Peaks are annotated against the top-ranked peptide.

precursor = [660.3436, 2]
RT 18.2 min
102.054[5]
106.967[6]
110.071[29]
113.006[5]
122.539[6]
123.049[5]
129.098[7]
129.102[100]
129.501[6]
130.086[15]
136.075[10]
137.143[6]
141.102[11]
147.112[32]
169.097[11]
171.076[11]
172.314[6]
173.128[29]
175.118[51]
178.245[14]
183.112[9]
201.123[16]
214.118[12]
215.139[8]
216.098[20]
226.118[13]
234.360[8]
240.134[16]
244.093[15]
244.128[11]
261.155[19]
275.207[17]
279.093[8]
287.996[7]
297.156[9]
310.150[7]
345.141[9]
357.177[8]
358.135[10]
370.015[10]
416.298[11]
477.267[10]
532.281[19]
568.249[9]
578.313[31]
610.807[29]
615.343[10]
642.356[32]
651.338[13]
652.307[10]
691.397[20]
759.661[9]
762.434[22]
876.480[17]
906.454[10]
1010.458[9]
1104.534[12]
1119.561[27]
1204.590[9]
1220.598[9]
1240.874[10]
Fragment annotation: 147.112 = y1 +K, 275.207 = y2 +K, 477.267 = y4 +SD, 578.313 = y5 +T, 691.397 = y6 +I, 762.434 = y7 +A, 876.480 = y8 +N, 1119.561 = y10 +NE, 610.807 = y11^2 +T, 201.123 = b2 +VT, 129.102 = y1-H2O, 130.086 = y1-NH3, 183.112 = b2-H2O, 297.156 = b3-H2O, 173.128 = a2, 651.338 = precursor-H2O^2, 345.141 = int. TNE, 358.135 = int. NEN, 102.054 = imm. E
Rank 1: VTNENAITSDKK, very strong, 99%
PTMs: none
Formula: C54H94N16O22
Calculated mass: 1318.6729 Da
Explained intensity: 45%
Backbone bonds with an ion: 9 of 11
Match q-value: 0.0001
Measured neutral mass: 1318.673 Da

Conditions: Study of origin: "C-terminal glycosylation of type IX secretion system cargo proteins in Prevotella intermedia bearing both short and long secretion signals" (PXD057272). The sample was obtained from Prevotella intermedia ATCC 25611 = DSM 20706. Recorded for this sample: strain: ATCC 25611; medium: brain-heart infusion and tryptic soy broth with hemin, vitamin K and cysteine; time: 24 h growth. Enzyme used for proteolysis: trypsin. For these measurements the instrument was Orbitrap Fusion Lumos.